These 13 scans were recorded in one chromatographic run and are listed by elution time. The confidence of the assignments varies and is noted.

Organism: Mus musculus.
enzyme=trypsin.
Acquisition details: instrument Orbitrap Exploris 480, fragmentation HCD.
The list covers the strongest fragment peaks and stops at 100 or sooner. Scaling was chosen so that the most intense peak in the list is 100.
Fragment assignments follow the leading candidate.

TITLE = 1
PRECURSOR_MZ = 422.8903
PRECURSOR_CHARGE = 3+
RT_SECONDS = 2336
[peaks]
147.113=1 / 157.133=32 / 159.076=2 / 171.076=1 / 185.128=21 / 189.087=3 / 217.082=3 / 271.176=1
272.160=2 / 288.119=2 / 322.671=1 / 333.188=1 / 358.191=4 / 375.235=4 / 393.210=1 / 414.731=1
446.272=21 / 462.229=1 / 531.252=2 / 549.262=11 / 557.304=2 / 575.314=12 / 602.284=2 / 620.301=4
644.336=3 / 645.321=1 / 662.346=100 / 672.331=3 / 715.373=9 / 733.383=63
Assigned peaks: 147.11 [y1] | 288.12 [internal GTE] | 322.67 [b6-H2O++] | 358.19 [y3-NH3] | 644.34 [b6-H2O] | 645.32 [b6-NH3] | 662.35 [b6]
Sequence: EVKTFGTELDK, 0.60
Neutral mass: 1265.649 Da

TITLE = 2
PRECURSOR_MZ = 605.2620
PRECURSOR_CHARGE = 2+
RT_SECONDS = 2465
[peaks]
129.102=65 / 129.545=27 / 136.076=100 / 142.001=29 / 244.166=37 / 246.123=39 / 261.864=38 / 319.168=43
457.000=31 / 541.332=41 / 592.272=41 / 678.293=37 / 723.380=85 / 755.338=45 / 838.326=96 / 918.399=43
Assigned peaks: 136.08 [Imm-Y] | 319.17 [y3] | 592.27 [y6] | 755.34 [y7] | 918.40 [y8]
Sequence: QYYYSADGSR, 0.90
Molecular formula: C53H72N14O19 | Cleavages seen: 4 of 9 | Species: Mus musculus | Neutral mass: 1208.509 Da

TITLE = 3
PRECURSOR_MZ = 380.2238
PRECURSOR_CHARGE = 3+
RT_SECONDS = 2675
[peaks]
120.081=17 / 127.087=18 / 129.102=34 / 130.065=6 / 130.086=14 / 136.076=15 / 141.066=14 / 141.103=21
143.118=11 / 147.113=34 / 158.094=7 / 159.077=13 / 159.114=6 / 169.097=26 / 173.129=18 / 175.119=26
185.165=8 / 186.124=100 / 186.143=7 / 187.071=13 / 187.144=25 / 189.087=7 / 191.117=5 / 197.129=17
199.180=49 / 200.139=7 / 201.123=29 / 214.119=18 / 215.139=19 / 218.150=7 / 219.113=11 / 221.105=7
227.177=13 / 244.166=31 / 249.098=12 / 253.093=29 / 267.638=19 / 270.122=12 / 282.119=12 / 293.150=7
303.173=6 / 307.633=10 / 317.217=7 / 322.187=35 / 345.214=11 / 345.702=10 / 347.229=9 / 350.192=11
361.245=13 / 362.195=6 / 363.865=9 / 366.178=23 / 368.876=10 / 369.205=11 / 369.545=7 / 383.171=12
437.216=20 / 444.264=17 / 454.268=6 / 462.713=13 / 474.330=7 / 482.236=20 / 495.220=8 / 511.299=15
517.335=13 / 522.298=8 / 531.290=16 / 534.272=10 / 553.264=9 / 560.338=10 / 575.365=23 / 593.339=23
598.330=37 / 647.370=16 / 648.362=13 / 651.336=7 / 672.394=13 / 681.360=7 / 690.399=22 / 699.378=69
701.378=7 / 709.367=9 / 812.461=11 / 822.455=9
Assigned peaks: 129.10 [y1-H2O] | 130.09 [y1-NH3] | 147.11 [y1] | 159.11 [y3++] | 186.12 [a2] | 200.14 [y2-H2O] | 201.12 [y2-NH3] | 214.12 [b2] | 218.15 [y2] | 282.12 [internal SGH] | 317.22 [y3] | 350.19 [y7++] | 454.27 [y9-H2O++] | 511.30 [y5] | 598.33 [y6] | 699.38 [y7] | 812.46 [y8]
Sequence: NVLLTSGHVAK, 0.99
Molecular formula: C50H87N15O15 | Cleavages seen: 8 of 10 | Species: Mus musculus | Neutral mass: 1137.650 Da

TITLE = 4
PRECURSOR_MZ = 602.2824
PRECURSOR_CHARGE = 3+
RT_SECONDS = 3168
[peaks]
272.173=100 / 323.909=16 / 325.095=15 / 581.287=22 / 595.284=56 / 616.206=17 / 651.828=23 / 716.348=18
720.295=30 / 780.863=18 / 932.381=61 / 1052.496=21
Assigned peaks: 595.28 [b5] | 651.83 [b11++] | 716.35 [b12++] | 780.86 [b13++] | 1052.50 [b9]
Sequence: LSQEHLESQHLEEEP, 0.90
Molecular formula: C76H117N21O30 | Cleavages seen: 5 of 14 | Species: Mus musculus | Neutral mass: 1803.825 Da

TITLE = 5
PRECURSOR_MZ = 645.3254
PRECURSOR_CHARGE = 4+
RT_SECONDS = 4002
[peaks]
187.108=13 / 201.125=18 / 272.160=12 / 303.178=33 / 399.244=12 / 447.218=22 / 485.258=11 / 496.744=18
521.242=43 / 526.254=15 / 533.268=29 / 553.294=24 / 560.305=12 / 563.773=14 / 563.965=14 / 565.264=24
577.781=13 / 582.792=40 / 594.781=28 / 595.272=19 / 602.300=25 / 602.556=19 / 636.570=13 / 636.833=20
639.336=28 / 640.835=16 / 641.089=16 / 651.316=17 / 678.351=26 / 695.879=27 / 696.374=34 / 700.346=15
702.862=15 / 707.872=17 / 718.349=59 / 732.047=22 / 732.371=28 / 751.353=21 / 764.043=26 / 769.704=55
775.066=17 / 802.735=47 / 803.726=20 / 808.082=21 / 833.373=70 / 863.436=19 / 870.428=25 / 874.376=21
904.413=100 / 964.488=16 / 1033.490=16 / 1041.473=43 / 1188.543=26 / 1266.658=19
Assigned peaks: 272.16 [b3] | 303.18 [y2] | 521.24 [y9++] | 526.25 [b10++] | 533.27 [y4] | 582.79 [b11++] | 594.78 [y10++] | 602.30 [y21++++] | 602.56 [y21++++ isotope] | 639.34 [b12++] | 651.32 [y11++] | 695.88 [b13++] | 696.37 [b13++ isotope] | 700.35 [y6-H2O] | 718.35 [y6] | 769.70 [y20+++] | 802.74 [y21+++] | 833.37 [y7] | 904.41 [y8] | 1033.49 [b10-H2O] | 1041.47 [y9] | 1188.54 [y10]
Sequence: TAVGHDREGQLILFHADGQTEQR, 0.99
Molecular formula: C109H172N36O37 | Cleavages seen: 12 of 22 | Species: Mus musculus | Neutral mass: 2577.272 Da

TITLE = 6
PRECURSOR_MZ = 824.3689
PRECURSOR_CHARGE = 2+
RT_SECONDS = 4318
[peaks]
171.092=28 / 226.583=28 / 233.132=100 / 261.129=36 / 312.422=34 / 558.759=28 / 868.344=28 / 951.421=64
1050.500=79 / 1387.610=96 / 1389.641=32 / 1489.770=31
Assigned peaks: 233.13 [a2] | 261.13 [b2] | 951.42 [y8] | 1050.50 [y9] | 1387.61 [y12]
Sequence: M[+15.9949]ISSYVGENAEFER, 0.60
Neutral mass: 1646.723 Da

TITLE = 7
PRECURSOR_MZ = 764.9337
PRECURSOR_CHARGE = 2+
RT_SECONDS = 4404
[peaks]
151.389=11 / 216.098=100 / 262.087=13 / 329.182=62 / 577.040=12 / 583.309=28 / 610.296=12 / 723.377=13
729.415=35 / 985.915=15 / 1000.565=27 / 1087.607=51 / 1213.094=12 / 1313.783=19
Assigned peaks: 216.10 [b2] | 329.18 [b3] | 583.31 [internal PKDEL] | 729.42 [y6] | 1000.57 [y9] | 1087.61 [y10] | 1313.78 [y12]
Sequence: SQLLSGTLPKDELK, 0.90
Molecular formula: C67H117N17O23 | Cleavages seen: 5 of 13 | Species: Mus musculus | Neutral mass: 1527.853 Da

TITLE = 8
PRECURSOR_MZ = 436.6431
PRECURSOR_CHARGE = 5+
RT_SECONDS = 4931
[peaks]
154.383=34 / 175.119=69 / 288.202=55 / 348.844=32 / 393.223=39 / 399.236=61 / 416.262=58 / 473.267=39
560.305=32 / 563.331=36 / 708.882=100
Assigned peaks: 175.12 [y1] | 288.20 [y2] | 399.24 [y3-NH3] | 416.26 [y3] | 473.27 [y8-H2O++] | 560.31 [b10++] | 563.33 [y4] | 708.88 [b13++]
Sequence: AKETIKVPDHPEALSFQIR, 0.90
Molecular formula: C98H159N27O29 | Cleavages seen: 6 of 18 | Species: Mus musculus | Neutral mass: 2178.179 Da

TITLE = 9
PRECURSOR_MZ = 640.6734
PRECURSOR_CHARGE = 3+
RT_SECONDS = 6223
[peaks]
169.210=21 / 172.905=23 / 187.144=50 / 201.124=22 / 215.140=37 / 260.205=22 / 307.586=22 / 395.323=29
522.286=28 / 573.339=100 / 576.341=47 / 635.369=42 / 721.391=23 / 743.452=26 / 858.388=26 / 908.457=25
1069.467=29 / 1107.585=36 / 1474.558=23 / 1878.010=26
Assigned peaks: 187.14 [a2] | 215.14 [b2] | 573.34 [y5] | 743.45 [y7] | 1107.59 [y10]
Sequence: TLEELNLSYNGITTVPR, 0.90
Molecular formula: C84H138N22O29 | Cleavages seen: 4 of 16 | Species: Mus musculus | Neutral mass: 1918.998 Da

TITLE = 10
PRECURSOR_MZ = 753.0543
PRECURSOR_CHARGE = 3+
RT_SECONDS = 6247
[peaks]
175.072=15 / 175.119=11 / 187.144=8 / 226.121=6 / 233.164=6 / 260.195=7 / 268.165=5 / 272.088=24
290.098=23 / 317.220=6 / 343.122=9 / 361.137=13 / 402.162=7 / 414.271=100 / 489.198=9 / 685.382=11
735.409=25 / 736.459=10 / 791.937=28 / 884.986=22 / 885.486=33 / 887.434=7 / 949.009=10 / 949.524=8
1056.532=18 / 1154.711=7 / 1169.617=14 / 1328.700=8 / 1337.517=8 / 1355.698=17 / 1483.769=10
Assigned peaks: 175.07 [b2] | 260.20 [y2] | 268.17 [internal IPG] | 272.09 [b3-H2O] | 290.10 [b3] | 317.22 [y3] | 343.12 [b4-H2O] | 361.14 [b4] | 402.16 [internal SDAQ] | 414.27 [y4] | 489.20 [b5] | 735.41 [y13++] | 791.94 [y14++] | 884.99 [y15++] | 885.49 [y15++ isotope] | 949.01 [y16++]
Sequence: SSDAQWLTAEERDQLIPGLK, 0.90
Molecular formula: C98H157N27O34 | Cleavages seen: 9 of 19 | Species: Mus musculus | Neutral mass: 2256.141 Da

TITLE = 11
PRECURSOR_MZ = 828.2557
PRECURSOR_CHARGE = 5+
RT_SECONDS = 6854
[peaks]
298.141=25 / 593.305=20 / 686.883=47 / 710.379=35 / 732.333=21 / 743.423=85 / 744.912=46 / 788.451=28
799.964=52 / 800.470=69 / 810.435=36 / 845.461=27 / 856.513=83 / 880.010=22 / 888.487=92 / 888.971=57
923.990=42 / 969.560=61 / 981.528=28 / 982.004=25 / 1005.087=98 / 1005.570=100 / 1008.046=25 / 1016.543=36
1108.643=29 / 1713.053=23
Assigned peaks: 298.14 [internal EPA] | 686.88 [b12++] | 710.38 [y21+++] | 743.42 [b13++] | 744.91 [y14++] | 799.96 [b14++] | 800.47 [b14++ isotope] | 856.51 [b15++] | 888.49 [y17++] | 923.99 [y18++] | 969.56 [b17++] | 1005.09 [b18++] | 1016.54 [y20++] | 1108.64 [y10]
Sequence: LAELLLEREPAHLLLPEAPANASAEGVSHHLALQLTNAK, 0.90
Molecular formula: C184H302N52O56 | Cleavages seen: 11 of 38 | Species: Mus musculus | Neutral mass: 4136.242 Da

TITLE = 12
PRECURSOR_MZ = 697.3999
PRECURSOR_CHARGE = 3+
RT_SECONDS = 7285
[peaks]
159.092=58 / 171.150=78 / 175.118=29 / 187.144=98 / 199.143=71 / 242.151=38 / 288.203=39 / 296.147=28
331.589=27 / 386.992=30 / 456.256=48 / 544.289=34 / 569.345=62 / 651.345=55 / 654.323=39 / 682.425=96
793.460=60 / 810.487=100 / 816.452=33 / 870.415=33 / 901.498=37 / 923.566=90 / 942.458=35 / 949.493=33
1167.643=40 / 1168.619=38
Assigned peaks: 171.15 [a2] | 199.14 [b2] | 242.15 [internal IQ] | 456.26 [y4] | 569.35 [y5] | 682.43 [y6] | 793.46 [y7-NH3] | 810.49 [y7] | 923.57 [y8] | 1167.64 [b11]
Sequence: VVVKAPDEDTLIQLLTHAK, 0.90
Molecular formula: C94H160N24O29 | Cleavages seen: 6 of 18 | Species: Mus musculus | Neutral mass: 2089.178 Da

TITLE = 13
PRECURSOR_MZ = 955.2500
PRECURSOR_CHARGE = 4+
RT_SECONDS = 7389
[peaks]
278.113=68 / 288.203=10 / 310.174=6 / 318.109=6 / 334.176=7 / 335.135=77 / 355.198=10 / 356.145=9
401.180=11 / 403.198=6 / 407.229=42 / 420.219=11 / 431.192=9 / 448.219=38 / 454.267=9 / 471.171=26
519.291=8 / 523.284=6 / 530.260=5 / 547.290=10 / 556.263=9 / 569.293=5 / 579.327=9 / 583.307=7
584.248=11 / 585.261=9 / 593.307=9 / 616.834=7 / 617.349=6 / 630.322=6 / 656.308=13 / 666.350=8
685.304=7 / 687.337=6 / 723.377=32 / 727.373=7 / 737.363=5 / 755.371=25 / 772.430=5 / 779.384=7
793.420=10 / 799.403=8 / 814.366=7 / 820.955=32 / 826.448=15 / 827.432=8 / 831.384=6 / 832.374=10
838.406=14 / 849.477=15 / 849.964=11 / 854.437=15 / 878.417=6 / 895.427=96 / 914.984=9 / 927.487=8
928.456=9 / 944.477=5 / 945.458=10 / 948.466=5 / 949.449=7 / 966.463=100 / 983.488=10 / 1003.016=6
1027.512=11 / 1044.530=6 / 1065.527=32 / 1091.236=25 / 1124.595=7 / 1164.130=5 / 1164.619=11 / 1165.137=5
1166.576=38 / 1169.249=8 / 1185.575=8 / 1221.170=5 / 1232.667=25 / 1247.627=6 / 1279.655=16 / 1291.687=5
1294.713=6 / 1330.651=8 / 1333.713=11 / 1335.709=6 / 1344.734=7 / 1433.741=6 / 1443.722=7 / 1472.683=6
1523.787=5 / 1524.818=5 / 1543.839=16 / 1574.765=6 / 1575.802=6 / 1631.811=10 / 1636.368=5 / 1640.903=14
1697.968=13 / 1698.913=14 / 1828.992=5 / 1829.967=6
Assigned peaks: 278.11 [b2] | 310.17 [y2] | 318.11 [b3-NH3] | 334.18 [internal YGL] | 335.14 [b3] | 356.15 [internal PEE] | 407.23 [y3] | 431.19 [b4-NH3] | 448.22 [b4] | 471.17 [internal PEED] | 519.29 [a5] | 530.26 [b5-NH3] | 547.29 [b5] | 593.31 [y4] | 616.83 [y10++] | 685.30 [internal PEEDIT] | 755.37 [b7-H2O] | 772.43 [y13++] | 793.42 [y6] | 820.96 [y14++] | 849.48 [y15++] | 914.98 [y16++] | 1091.24 [y28+++] | 1164.13 [y20++] | 1232.67 [y10] | 1333.71 [y11] | 1335.71 [y23-H2O++] | 1344.73 [y23++] | 1543.84 [y13] | 1636.37 [y28++] | 1640.90 [y14]
Sequence: NYGLVPEEDITFIKEQIMGPPITPVKDSLWPYK, 0.99
Molecular formula: C179H273N39O51S | Cleavages seen: 16 of 32 | Species: Mus musculus | Neutral mass: 3816.971 Da